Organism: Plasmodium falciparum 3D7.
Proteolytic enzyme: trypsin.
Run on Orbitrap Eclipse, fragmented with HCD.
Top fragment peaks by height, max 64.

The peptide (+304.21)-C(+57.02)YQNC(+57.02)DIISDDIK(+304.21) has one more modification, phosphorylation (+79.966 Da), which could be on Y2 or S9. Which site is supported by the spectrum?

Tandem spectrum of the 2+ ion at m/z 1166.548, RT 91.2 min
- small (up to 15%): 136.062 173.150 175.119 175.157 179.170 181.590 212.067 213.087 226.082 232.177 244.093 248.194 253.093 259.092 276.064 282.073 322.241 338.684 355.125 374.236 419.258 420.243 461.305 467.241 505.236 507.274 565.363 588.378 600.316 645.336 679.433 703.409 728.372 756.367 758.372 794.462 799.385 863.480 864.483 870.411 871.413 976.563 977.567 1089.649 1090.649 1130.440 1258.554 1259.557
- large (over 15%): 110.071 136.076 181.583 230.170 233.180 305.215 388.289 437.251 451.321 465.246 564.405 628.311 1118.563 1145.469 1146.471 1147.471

The observation of b2 at 628.311, b3 at 756.367 and b6 at 1145.469 is consistent with S9 and inconsistent with Y2. The modification is located at S9, i.e. (+304.21)-C(+57.02)YQNC(+57.02)DIIS(+79.97)DDIK(+304.21).

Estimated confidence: 99%
Marked peaks: 451.32 (y1) | 305.22 (cleaved tag) | 465.25 (b1) | 564.41 (y2) | 1145.47 (b6) | 136.08 (Imm-Y) | 437.25 (a1) | 628.31 (b2) | 756.37 (b3) | 600.32 (a2) | 977.57 (y6-H3PO4 iso1) | 679.43 (y3) | 976.56 (y6-H3PO4) | 870.41 (b4) | 1090.65 (y7-H3PO4 iso1) | 728.37 (a3) | 863.48 (y5-H3PO4) | 1089.65 (y7-H3PO4) | 794.46 (y4) | 1258.55 (b7)